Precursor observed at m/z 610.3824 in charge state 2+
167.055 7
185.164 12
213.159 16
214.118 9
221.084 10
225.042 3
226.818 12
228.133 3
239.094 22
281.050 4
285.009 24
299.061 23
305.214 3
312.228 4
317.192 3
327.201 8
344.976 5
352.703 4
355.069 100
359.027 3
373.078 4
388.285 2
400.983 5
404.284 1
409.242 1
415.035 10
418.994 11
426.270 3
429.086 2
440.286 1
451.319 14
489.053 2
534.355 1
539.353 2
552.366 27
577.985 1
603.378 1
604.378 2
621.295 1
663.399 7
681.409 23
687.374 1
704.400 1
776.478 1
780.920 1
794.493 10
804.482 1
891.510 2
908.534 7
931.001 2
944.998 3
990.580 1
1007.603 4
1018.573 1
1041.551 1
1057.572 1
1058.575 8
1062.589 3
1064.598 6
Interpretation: VIVNLETK[+304.2071] (0.99)
Formula: C49[13C]7H99N11[15N]2O16; Theoretical neutral mass: 1218.7508 Da; Explained intensity: 33%; Backbone bonds with an ion: 6 of 7; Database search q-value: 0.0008; Neutral mass: 1218.750 Da; Order not fixed by the main ion series: V1-I2
Fragment ions: 451.319 y1 | 552.366 y2 | 681.409 y3 | 794.493 y4 | 908.534 y5 | 1007.603 y6 | 213.159 b2 | 312.228 b3 | 426.270 b4 | 539.353 b5 | 534.355 y2-18 | 663.399 y3-18 | 776.478 y4-18 | 891.510 y5-17 | 990.580 y6-17 | 409.242 b4-17 | 185.164 a2 | 327.201 int. IVN | 440.286 int. IVNL | 305.214 intact tag

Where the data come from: Protease used: trypsin. Instrument = Orbitrap Fusion Lumos.